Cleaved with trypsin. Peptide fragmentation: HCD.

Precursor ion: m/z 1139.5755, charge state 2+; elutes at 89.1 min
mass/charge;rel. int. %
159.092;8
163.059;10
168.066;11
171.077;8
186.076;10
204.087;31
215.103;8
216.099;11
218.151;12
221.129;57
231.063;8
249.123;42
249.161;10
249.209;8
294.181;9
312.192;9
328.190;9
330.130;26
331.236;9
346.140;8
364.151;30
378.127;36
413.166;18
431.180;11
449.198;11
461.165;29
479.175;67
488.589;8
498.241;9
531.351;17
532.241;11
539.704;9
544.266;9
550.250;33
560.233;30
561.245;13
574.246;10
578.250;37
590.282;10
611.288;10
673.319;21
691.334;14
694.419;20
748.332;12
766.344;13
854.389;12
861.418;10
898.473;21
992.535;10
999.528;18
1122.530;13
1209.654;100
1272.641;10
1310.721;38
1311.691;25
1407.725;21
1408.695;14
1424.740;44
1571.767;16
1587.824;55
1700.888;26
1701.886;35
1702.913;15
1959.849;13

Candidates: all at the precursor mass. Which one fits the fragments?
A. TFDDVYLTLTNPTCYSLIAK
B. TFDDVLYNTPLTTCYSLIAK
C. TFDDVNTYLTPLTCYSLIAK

B, TFDDVLYNTPLTTCYSLIAK. Count of matched b and y ions: 12 for A, 17 for B and 11 for C.

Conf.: 0.99
Assignments: 1209.654: y11, 479.175: b4, 221.129: a2, 1587.824: y14, 1424.740: y13, 249.123: b2, 1310.721: y12, 578.250: b5, 1701.886: y15 13C, 550.250: a5, 364.151: b3, 560.233: b5-H2O, 461.165: b4-H2O, 330.130: internal DDV, 1700.888: y15, 673.319: b6-H2O, 898.473: y8, 1407.725: y13-NH3, 694.419: y6, 999.528: y9, 531.351: y5, 691.334: b6, 218.151: y2, 854.389: b7, 216.099: internal NT, 294.181: internal TPL-H2O, 328.190: internal DVL, 331.236: y3, 312.192: internal TPL, 215.103: internal DV, 346.140: b3-H2O, 231.063: internal DD